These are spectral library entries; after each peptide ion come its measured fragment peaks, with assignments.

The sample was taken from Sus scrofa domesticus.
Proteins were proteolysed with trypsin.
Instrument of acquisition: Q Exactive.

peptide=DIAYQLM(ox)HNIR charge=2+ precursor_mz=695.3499
<pre>
101.072 | 6 [Q immonium]
102.055 | 16
110.072 | 61 [H immonium]
120.081 | 50
129.066 | 6
129.102 | 100
130.087 | 11
136.075 | 65 [Y immonium]
141.102 | 7
147.113 | 26
158.092 | 9 [y1-NH3]
159.113 | 9
163.460 | 7
169.097 | 7
173.128 | 6
175.119 | 46 [y1]
178.053 | 7
183.149 | 7
187.108 | 15
197.128 | 7
199.072 | 6
201.123 | 81 [a2]
203.151 | 7
207.112 | 7 [int. AY-CO]
213.086 | 5
215.138 | 7
221.103 | 11
226.155 | 9
229.118 | 61 [b2]
235.108 | 6 [int. AY]
244.165 | 24
249.097 | 10
267.108 | 10
288.201 | 9 [y2]
292.127 | 8 [int. YQ]
300.155 | 33 [b3]
337.161 | 6
402.247 | 7 [y3]
408.229 | 6
455.734 | 7 [y7-NH3++]
528.258 | 7
539.302 | 9 [y4]
549.226 | 6
558.713 | 6
579.286 | 6
584.208 | 7
587.211 | 6
605.272 | 9
614.244 | 6
622.342 | 9 [y5-CH4SO]
662.783 | 10
672.782 | 7
686.350 | 10 [y5]
704.332 | 7
735.420 | 24 [y6-CH4SO]
764.363 | 8
799.407 | 7
816.374 | 5
863.469 | 24
864.487 | 7
927.470 | 18 [y7]
1015.494 | 7
1026.554 | 15
1097.580 | 17 [y9-CH4SO]
</pre>
Probability: 99%

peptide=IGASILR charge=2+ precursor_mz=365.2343
<pre>
101.071 | 2
110.071 | 6
112.087 | 2 [R-NH3 immonium]
115.087 | 3
120.081 | 17
129.102 | 15
130.086 | 4
131.118 | 48
136.076 | 4
140.142 | 1
141.102 | 2
143.118 | 2 [a2]
147.113 | 2
155.118 | 2
156.113 | 2
157.134 | 2
158.092 | 7 [y1-NH3]
163.440 | 1
171.112 | 1 [b2]
173.128 | 11 [int. SI-CO]
175.103 | 1
175.119 | 44 [y1]
175.133 | 2
183.112 | 9 [int. SI-H2O]
187.144 | 2
197.128 | 2
199.180 | 4 [int. IL-CO]
201.124 | 11 [int. SI]
208.097 | 10
216.098 | 1 [int. GAS]
225.124 | 9
226.153 | 1
227.177 | 2 [int. IL]
228.134 | 2
231.156 | 2
242.149 | 10 [b3]
266.150 | 2
271.176 | 18 [y2-NH3]
272.174 | 2
288.202 | 11 [y2]
299.687 | 11 [y6-H2O++]
311.172 | 2 [b4-H2O]
313.225 | 1
319.107 | 1
321.195 | 1
329.180 | 1 [b4]
341.220 | 1
384.261 | 1 [y3-NH3]
401.285 | 9 [y3]
457.251 | 14
457.934 | 1
471.291 | 4 [y4-NH3]
473.289 | 2
474.292 | 6
488.318 | 100 [y4]
488.376 | 1
515.324 | 2
544.327 | 2
554.300 | 2
581.334 | 5
598.367 | 10 [y6-H2O]
599.350 | 33 [y6-NH3]
616.377 | 40 [y6]
685.393 | 2
</pre>
Probability: 99%

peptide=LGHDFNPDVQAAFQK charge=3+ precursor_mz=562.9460
<pre>
101.071 | 34 [Q immonium]
102.056 | 4
110.071 | 35 [H immonium]
115.087 | 4
120.081 | 77 [F immonium]
120.089 | 4
129.066 | 4
129.102 | 35 [y1-H2O]
130.086 | 14 [y1-NH3]
136.076 | 12
147.113 | 28 [y1]
163.439 | 4
165.102 | 13
173.128 | 5
175.119 | 10
185.092 | 9 [int. PD-CO]
191.118 | 9
195.087 | 5 [int. GH]
200.103 | 11 [int. QA]
201.123 | 5
213.086 | 90 [int. PD]
228.134 | 10 [int. VQ]
240.133 | 5
253.093 | 18 [int. HD]
257.160 | 16 [y2-H2O]
258.144 | 39 [y2-NH3]
266.149 | 20
271.140 | 13 [int. QAA]
275.170 | 20 [y2]
276.133 | 27 [int. FQ]
290.152 | 6 [int. AAF]
299.170 | 5 [int. VQA]
307.178 | 5
308.171 | 15 [b3]
310.114 | 12 [int. GHD]
311.171 | 5
312.155 | 10 [int. PDV]
320.147 | 20
337.684 | 5
370.207 | 4 [int. VQAA]
387.201 | 12
391.184 | 11 [b7++]
418.210 | 8 [int. QAAF]
422.242 | 32 [y3]
423.197 | 27 [b4]
448.700 | 16 [b8++]
493.277 | 32 [y4]
514.204 | 5 [int. HDFN]
542.272 | 11 [a5]
570.266 | 42 [b5]
571.224 | 12
639.290 | 24
656.319 | 11 [a6]
666.298 | 9 [b6-H2O]
667.282 | 40 [b6-NH3]
674.357 | 12
675.346 | 38 [y6-NH3]
684.309 | 100 [b6]
692.373 | 25 [y6]
693.363 | 10
791.443 | 23 [y7]
879.359 | 5 [b8-NH3]
896.388 | 36 [b8]
906.456 | 4 [y8]
</pre>
Probability: 99%